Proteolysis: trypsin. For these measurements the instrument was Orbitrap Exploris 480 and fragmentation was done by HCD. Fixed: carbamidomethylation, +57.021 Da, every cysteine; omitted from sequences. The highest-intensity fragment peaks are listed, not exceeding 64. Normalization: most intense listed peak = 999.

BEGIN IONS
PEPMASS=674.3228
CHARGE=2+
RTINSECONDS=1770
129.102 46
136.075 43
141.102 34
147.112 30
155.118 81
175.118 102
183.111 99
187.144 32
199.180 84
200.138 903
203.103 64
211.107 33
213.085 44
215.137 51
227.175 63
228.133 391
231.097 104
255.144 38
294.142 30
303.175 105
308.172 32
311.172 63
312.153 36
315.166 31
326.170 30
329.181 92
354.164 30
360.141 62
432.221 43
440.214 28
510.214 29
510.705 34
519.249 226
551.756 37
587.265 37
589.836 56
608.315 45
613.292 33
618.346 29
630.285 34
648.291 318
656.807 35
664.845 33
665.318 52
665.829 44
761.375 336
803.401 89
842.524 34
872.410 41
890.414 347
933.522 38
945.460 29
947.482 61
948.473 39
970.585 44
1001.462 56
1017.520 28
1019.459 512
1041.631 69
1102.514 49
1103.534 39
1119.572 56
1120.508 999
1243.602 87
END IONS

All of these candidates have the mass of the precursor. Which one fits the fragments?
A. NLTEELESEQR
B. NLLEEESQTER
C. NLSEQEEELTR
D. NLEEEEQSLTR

A (NLTEELESEQR). b and y ions with a match: 12 for A, 3 for B, 4 for C and 3 for D.

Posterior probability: 99%
Identified fragments: 1120.51 (y9) | 200.14 (a2) | 1019.46 (y8) | 228.13 (b2) | 890.41 (y7) | 761.38 (y6) | 648.29 (y5) | 519.25 (y4) | 303.18 (y2) | 231.10 (int. TE) | 175.12 (y1) | 329.18 (b3) | 203.10 (int. TE-CO) | 311.17 (b3-H2O) | 360.14 (int. TEE) | 665.32 (prec-H2O++) | 215.14 (int. LT) | 213.09 (int. TE-H2O) | 432.22 (y3) | 872.41 (y7-H2O) | 587.27 (b5) | 551.76 (y9-H2O++) | 312.15 (b3-NH3) | 630.29 (y5-H2O) | 211.11 (b2-NH3) | 187.14 (int. LT-CO) | 440.21 (b4-H2O)